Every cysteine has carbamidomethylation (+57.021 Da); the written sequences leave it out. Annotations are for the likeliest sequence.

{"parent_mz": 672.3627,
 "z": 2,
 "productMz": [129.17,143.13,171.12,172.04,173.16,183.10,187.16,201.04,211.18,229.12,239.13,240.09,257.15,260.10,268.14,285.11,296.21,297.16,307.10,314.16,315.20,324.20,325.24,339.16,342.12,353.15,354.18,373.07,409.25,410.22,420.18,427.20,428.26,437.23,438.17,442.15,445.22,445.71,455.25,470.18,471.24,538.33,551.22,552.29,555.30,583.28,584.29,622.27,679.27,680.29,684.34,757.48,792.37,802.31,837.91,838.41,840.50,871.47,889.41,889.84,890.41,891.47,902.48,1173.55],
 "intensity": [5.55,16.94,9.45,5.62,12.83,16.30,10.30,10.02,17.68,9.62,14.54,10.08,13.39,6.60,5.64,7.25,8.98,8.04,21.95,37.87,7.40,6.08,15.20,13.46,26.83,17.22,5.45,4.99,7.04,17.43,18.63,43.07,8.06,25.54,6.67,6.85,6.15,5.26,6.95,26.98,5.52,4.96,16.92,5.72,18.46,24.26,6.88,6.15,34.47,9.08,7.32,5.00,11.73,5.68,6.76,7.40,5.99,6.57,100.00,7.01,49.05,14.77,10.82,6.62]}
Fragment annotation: y2 307.10; y3 420.18; y4 551.22; y5 622.27; y6 679.27; y7 792.37; y8 889.41; y8^2 445.22; y12 1173.55; b2 171.12; b4 285.11; b5 342.12; b6 455.25; b7 552.29; y1-H2O 129.17; y8-H2O 871.47; b5-H2O 324.20; b6-H2O 437.23; a2 143.13; a4 257.15; a5 314.16; a6 427.20; y6 13C 680.29
ID: GLGGGIPIGAMLCK
Confidence in the match: confident
Error: +0.5 ppm; Backbone bonds with an ion: 10 of 13; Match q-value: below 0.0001; Source protein: Acetylornithine aminotransferase (argD, Q111I1); Location: 274-287; Species: Trichodesmium erythraeum

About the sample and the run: The sample comes from Trichodesmium erythraeum IMS101. Conditions of this sample: strain: IMS101. Proteins were subjected to digestion with trypsin. Analysis was carried out on Orbitrap Fusion. Expect fragment mass errors of up to 0.5 m/z.